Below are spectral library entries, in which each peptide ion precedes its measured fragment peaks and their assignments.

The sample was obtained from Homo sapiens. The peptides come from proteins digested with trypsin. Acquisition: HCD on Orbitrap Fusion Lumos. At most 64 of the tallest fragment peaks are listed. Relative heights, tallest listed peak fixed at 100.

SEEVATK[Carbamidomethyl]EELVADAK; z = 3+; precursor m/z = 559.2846
143.117	23	int VA-28
147.112	13	y1
154.049	9	?
171.075	16	?
171.112	15	int VA
173.128	6	?
175.118	8	?
189.086	64	a2
200.138	12	y2-18
201.122	10	y2-17
213.085	6	?
217.080	81	b2
218.148	23	y2
229.117	6	int EV
242.148	8	?
258.107	5	int ADA
262.150	11	?
275.170	9	?
292.127	7	?
346.123	36	b3
361.218	15	?
404.212	12	y4
438.235	6	?
445.191	6	b4
445.273	5	?
464.747	6	?
503.281	13	y5
509.200	5	?
522.291	6	?
522.545	10	?
522.795	7	?
523.614	8	?
523.949	13	?
524.280	18	?
524.965	10	?
530.285	16	y9^2
580.809	31	y10^2
607.320	6	y11-18^2
614.331	5	?
616.327	83	y11^2
650.352	6	?
653.321	6	?
665.861	41	y12^2
671.333	11	?
696.436	8	?
714.382	9	?
721.375	30	y13-18^2
729.814	6	?
730.381	100	y13^2
739.336	6	?
745.405	9	y7
753.456	12	?
773.412	12	?
774.414	13	?
789.859	12	?
797.481	7	?
828.433	6	?
844.412	7	?
874.447	17	y8
875.460	23	?
889.457	13	?
903.436	8	?
946.497	38	?
1059.576	5	?
ID confidence: high